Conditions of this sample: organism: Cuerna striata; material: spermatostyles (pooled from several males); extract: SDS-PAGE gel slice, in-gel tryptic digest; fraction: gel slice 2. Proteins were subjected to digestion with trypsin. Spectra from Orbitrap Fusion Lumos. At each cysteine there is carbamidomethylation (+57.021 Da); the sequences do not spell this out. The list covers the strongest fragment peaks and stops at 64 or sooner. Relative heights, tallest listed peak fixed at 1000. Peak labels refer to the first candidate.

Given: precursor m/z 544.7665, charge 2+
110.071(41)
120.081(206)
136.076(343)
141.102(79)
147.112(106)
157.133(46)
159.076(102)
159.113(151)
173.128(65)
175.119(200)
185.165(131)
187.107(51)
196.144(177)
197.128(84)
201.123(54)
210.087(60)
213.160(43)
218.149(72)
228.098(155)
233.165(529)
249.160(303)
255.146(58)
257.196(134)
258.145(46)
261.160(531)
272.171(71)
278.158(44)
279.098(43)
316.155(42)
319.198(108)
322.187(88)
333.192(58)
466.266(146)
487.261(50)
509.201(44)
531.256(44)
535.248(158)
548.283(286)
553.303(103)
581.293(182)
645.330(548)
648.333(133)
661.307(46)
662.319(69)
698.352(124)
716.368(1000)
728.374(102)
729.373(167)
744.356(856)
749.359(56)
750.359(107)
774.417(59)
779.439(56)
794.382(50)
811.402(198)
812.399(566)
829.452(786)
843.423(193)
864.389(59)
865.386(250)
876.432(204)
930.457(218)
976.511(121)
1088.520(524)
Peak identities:
147.112  y1
218.149  y2
319.198  y3
466.266  y4
581.293  y5
744.356  y6
843.423  y7
930.457  y8
159.076  b2
201.123  y2-NH3
228.098  b3-H2O
1088.520  prec
120.081  immonium F
136.076  immonium Y
Peptide: ASSVYDFTAK
Conf.: almost certain
Mass error: -0.1 ppm
Cleavages seen: 8 of 9
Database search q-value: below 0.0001
From protein: Glutathione peroxidase (g.31345, A0A1B6FCX6)
Order not fixed by the main ion series: A1-S2
Probably co-isolated: LFIATGSQPR, 2+, precursor 545.31. Ions: y1 175.119, b2 261.160, y2 272.171, y4 487.261, y6 645.330, y7 716.368, y8 829.452